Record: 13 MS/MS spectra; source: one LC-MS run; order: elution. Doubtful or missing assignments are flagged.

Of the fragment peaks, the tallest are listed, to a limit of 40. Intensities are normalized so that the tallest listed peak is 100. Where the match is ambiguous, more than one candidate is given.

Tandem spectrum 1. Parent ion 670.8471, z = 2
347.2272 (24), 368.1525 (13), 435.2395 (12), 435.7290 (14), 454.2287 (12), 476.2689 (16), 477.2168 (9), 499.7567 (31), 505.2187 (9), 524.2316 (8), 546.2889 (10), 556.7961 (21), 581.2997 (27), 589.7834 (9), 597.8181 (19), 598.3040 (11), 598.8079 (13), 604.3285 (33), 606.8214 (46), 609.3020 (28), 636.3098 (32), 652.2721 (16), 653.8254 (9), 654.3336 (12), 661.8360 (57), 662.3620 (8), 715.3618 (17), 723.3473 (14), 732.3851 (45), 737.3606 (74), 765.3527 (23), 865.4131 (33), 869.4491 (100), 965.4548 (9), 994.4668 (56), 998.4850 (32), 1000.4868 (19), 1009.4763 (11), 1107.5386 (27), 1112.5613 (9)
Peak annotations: y3+ (347.2272); b5-H2O+ (454.2287); y4+ (476.2689); y8++ (499.7567); a6+ (581.2997); y10-H2O++ (597.8181); y10-NH3++ (598.3040); y10-NH3++ M+1 (598.8079); y5+ (604.3285); y10++ (606.8214); b6+ (609.3020); precursor-H2O++ (661.8360); y6-NH3+ (715.3618); y6+ (732.3851); b7+ (737.3606); b8+ (865.4131); y7+ (869.4491); b9+ (994.4668); y8+ (998.4850); b10+ (1107.5386)
Sequences that fit: {"GATLEHQQEISK": "99%"}
Cleavages seen: 8 of 11
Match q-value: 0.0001
Observed mass: 1339.680 Da
Residues whose order the peaks leave open: G1-A2, T3-L4, S11-K12

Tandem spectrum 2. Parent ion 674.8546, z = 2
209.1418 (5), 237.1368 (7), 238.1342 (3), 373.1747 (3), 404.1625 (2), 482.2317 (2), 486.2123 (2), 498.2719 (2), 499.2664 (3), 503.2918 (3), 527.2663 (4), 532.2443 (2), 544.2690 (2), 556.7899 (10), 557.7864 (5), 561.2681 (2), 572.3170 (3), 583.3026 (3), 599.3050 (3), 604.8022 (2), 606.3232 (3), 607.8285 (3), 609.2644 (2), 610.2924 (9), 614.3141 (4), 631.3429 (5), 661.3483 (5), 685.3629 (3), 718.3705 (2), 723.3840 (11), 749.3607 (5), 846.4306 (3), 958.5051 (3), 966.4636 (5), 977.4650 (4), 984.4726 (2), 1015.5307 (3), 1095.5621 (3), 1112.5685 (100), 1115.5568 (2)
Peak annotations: a2+ (209.1418); b2+ (237.1368); y3-NH3+ (373.1747); y4+ (503.2918); y11++ (556.7899); y12++ (606.3232); y5-NH3+ (614.3141); y5+ (631.3429); b8+ (718.3705); b9+ (846.4306); y9+ (958.5051); y10+ (1015.5307); y11-NH3+ (1095.5621); y11+ (1112.5685)
Sequences that fit: {"HVPGGGNVQIQN[Deamidated]K": "90%", "HVPGGGNVQIQ[Deamidated]NK": "10%"}
Cleavages seen: 6 of 12
Observed mass: 1347.695 Da
Residues whose order the peaks leave open: G5-V8, I10-K13

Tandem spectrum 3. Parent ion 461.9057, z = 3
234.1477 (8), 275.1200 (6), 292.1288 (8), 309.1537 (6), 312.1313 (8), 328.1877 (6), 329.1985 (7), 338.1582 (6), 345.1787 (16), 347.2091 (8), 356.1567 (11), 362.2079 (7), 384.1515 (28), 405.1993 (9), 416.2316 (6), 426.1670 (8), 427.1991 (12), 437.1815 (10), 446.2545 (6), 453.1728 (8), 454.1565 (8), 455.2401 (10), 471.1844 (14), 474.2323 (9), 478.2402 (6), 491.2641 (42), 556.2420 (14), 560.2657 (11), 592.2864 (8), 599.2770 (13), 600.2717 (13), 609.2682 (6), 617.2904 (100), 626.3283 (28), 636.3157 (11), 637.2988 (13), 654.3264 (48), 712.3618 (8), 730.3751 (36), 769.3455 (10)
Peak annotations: y2+ (234.1477); internal FSG (292.1288); y6++ (309.1537); b3-H2O+ (329.1985); y3-NH3+ (345.1787); b3+ (347.2091); y3+ (362.2079); internal GT[Dehydrated]DQ (384.1515); b4-H2O+ (416.2316); b5-NH3+ (474.2323); b5+ (491.2641); y5+ (560.2657); y6-H2O+ (599.2770); y6-NH3+ (600.2717); y6+ (617.2904); a6+ (626.3283); b6-H2O+ (636.3157); b6-NH3+ (637.2988); b6+ (654.3264); y7-H2O+ (712.3618); y7+ (730.3751)
Sequences that fit: {"KAFSGYLGT[Dehydrated]DQSK": "50%", "KAFSGYLGTD[Dehydrated]QSK": "40%"}
Observed mass: 1382.695 Da

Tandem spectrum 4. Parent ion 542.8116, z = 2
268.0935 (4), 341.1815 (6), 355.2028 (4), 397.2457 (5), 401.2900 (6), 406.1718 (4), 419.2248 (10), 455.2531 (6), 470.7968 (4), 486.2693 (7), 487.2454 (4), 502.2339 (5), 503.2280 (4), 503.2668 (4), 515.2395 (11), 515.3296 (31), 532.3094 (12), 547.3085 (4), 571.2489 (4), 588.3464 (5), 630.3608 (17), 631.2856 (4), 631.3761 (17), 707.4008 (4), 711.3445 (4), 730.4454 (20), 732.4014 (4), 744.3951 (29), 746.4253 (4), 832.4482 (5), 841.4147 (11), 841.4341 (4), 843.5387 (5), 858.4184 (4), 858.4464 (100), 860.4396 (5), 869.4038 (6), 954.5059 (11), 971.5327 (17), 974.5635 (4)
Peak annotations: y3+ (401.2900); y8++ (486.2693); y4+ (515.3296); y5+ (630.3608); y6+ (744.3951); y7-NH3+ (841.4147); y7+ (858.4464); y8-NH3+ (954.5059); y8+ (971.5327)
Sequences that fit: {"LLNNDNLLR": "99%"}
Cleavages seen: 6 of 8
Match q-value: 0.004
Observed mass: 1083.609 Da
Residues whose order the peaks leave open: L7-R9

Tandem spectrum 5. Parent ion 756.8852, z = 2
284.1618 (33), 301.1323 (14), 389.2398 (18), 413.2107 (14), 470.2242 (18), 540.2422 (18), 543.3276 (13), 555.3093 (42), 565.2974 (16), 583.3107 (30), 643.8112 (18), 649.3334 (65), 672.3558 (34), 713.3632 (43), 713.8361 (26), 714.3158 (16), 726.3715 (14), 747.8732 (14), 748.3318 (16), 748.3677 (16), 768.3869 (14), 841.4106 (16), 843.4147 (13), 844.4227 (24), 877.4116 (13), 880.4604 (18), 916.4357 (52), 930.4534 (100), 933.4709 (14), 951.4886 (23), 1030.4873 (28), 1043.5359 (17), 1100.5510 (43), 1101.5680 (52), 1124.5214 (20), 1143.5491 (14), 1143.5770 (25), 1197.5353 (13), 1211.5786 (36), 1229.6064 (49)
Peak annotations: b3+ (284.1618); y3+ (389.2398); b4+ (413.2107); b5+ (470.2242); b6-H2O+ (565.2974); b6+ (583.3107); y6+ (672.3558); y14++ (713.3632); precursor-H2O++ (747.8732); precursor-NH3++ (748.3677); y7-H2O+ (768.3869); b9+ (841.4106); y8+ (843.4147); y9+ (930.4534); y10+ (1043.5359); y11+ (1100.5510); b12+ (1124.5214); y12-H2O+ (1211.5786); y12+ (1229.6064)
Sequences that fit: {"SPVEGLSGNPADLEK": "99%"}
Cleavages seen: 8 of 14
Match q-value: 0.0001
Observed mass: 1511.756 Da
Residues whose order the peaks leave open: P2-V3, G8-N9, P10-D12, L13-K15

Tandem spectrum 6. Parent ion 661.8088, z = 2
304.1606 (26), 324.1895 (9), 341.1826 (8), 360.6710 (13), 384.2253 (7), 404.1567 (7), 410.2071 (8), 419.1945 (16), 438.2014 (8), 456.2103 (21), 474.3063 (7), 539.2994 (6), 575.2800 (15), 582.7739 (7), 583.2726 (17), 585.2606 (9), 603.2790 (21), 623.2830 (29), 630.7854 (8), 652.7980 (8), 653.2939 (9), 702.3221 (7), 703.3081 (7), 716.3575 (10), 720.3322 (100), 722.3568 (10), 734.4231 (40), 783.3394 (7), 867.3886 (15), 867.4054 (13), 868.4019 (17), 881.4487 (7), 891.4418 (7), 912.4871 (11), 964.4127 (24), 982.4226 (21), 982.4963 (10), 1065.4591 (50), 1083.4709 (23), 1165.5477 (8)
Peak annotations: y2+ (304.1606); b4+ (341.1826); y6++ (360.6710); y3+ (419.1945); b5-H2O+ (438.2014); b5+ (456.2103); a6+ (575.2800); y10++ (582.7739); b6-H2O+ (585.2606); b6+ (603.2790); y5+ (623.2830); precursor-H2O++ (652.7980); precursor-NH3++ (653.2939); y6-H2O+ (702.3221); y6-NH3+ (703.3081); y6+ (720.3322); y7+ (867.4054); y8-H2O+ (964.4127); y8+ (982.4226); y9+ (1065.4591)
Sequences that fit: {"GTVT[Dehydrated]DFPGFDER": "50%", "GTVTD[Dehydrated]FPGFDER": "25%", "GT[Dehydrated]VTDFPGFDER": "10%"}
Observed mass: 1321.603 Da

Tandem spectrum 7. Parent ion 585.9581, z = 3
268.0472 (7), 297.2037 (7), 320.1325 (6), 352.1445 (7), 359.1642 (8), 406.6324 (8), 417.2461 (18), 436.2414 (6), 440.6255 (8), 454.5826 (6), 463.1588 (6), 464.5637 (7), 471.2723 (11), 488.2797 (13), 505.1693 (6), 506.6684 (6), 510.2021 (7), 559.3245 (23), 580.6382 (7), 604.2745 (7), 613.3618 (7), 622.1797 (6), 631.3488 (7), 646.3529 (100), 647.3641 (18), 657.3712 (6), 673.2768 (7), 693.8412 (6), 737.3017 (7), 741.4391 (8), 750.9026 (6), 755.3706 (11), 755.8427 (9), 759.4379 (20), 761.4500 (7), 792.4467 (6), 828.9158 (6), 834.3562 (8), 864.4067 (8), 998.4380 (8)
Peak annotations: y3+ (417.2461); y4+ (488.2797); y5+ (559.3245); y6+ (646.3529); y7-H2O+ (741.4391); y14++ (755.3706); y7+ (759.4379); b8+ (834.3562)
Sequences that fit: {"VFDKDGN[Deamidated]GYISAAELR": "80%"}
Observed mass: 1754.852 Da

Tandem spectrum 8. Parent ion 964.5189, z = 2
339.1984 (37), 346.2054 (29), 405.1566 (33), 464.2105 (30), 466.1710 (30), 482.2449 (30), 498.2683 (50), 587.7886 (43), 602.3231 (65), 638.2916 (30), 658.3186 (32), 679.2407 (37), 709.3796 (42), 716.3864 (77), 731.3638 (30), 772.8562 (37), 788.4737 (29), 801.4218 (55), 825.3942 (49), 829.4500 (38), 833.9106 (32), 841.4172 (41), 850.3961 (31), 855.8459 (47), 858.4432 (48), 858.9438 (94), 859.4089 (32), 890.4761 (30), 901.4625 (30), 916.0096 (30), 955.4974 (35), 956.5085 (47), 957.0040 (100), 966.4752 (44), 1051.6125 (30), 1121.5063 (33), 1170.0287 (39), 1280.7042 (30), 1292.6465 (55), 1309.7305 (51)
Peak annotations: b5+ (498.2683); y5+ (602.3231); y6+ (731.3638); y14++ (801.4218); y7-H2O+ (841.4172); y15++ (858.4432); y15++ M+1 (858.9438); precursor-H2O++ (955.4974); b10-H2O+ (1051.6125)
Sequences that fit: {"VINGNPITIFQERDPSK": "70%"}
Observed mass: 1927.023 Da

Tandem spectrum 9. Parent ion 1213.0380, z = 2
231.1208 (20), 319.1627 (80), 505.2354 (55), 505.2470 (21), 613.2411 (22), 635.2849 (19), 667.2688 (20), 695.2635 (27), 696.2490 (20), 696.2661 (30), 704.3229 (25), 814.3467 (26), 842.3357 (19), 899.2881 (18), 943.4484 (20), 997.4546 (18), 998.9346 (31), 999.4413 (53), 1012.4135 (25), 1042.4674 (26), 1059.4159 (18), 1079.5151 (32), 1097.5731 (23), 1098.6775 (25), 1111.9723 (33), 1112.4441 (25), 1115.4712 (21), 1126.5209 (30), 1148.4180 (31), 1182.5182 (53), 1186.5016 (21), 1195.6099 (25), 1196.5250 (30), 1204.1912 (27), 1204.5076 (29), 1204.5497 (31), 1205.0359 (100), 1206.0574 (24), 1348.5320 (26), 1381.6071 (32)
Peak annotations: y3+ (319.1627); y4+ (505.2354); a6+ (667.2688); b6+ (695.2635); b7+ (842.3357); y9+ (1126.5209); precursor-NH3++ (1204.5076); b13-NH3+ (1381.6071)
Sequences that fit: {"TQTVC[Trioxidation]NFTDGALVQHQEWDGK": "30%"}
Observed mass: 2424.061 Da

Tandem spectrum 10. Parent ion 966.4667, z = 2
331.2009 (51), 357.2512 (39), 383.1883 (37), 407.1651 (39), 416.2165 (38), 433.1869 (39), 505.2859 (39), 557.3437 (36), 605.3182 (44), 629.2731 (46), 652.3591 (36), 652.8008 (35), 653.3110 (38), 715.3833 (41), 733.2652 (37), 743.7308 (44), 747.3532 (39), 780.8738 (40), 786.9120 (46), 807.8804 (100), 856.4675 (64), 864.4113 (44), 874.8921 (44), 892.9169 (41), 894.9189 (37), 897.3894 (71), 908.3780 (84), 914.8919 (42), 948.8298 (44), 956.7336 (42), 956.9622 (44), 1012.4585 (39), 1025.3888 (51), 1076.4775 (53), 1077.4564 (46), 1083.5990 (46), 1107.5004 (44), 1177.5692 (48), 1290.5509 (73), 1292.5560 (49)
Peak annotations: y16++ (807.8804); b9+ (856.4675); y17++ (864.4113); y8+ (908.3780); y10+ (1076.4775); y12+ (1290.5509)
Sequences that fit: {"GFIGPGIDVPAPDM[Oxidation]STGER": "35%"}
Observed mass: 1930.919 Da

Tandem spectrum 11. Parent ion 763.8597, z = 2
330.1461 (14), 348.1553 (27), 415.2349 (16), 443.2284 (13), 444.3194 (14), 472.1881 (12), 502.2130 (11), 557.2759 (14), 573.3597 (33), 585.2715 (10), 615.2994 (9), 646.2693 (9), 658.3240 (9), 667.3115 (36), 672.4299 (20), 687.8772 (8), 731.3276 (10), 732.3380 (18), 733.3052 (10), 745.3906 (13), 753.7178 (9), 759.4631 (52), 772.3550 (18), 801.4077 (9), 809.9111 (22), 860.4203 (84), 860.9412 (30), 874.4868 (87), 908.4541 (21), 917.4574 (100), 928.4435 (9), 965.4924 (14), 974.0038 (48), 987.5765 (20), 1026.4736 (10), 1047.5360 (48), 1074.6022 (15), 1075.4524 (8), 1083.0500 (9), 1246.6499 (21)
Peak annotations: b4+ (472.1881); a5+ (557.2759); b5+ (585.2715); y6+ (667.3115); b6+ (732.3380); b9-H2O+ (1026.4736)
Sequences that fit: {"C[Propionamide]PEALFQPSFLGM[Oxidation]": "55%", "C[Propionamide]PEALFQP[Oxidation]SFLGM": "25%"}
Observed mass: 1525.705 Da

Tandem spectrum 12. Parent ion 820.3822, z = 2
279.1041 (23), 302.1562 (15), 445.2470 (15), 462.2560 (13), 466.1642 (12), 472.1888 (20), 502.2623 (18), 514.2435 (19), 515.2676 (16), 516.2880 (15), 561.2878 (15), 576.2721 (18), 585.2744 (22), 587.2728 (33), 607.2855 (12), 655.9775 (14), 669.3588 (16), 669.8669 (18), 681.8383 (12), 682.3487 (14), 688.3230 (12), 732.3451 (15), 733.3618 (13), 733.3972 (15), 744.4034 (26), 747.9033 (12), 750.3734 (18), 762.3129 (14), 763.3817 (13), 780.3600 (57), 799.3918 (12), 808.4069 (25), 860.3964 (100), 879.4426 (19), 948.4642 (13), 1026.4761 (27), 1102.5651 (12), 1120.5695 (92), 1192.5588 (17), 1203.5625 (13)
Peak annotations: y2+ (279.1041); internal LGM (302.1562); internal PSFL (445.2470); b4+ (472.1888); b5+ (585.2744); b6+ (732.3451); y7+ (780.3600); b7+ (860.3964); b9-H2O+ (1026.4761)
Sequences that fit: {"C[Propionamide]PEALFQPSFLGME": "90%"}
Cleavages seen: 5 of 13
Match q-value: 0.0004
Observed mass: 1638.750 Da
Residues whose order the peaks leave open: C1-A4, P8-G12, M13-E14

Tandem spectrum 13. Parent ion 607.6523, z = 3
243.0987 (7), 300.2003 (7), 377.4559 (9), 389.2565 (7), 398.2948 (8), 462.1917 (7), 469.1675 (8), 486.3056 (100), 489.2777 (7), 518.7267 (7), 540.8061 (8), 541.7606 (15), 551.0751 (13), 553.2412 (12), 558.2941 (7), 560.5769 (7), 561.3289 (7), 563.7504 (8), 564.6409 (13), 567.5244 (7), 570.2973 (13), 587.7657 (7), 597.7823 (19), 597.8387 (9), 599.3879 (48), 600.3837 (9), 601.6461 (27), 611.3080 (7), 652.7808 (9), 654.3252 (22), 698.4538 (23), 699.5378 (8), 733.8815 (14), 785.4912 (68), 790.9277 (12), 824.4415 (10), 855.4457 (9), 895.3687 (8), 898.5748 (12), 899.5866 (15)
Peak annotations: y5++ (300.2003); y3+ (389.2565); y4+ (486.3056); y5+ (599.3879); precursor-H2O+++ (601.6461); y6+ (698.4538); y7+ (785.4912); y8+ (898.5748)
Sequences that fit: {"AELS[Phospho]EEALLSVLPTIR": "75%"}
Observed mass: 1819.935 Da

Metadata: The material is from Homo sapiens. Experimental condition: material: cerebral cortex; clinical group: Alzheimer disease; extract: sarkosyl-insoluble fraction. Digest: trypsin. The instrument in this experiment was timsTOF Pro.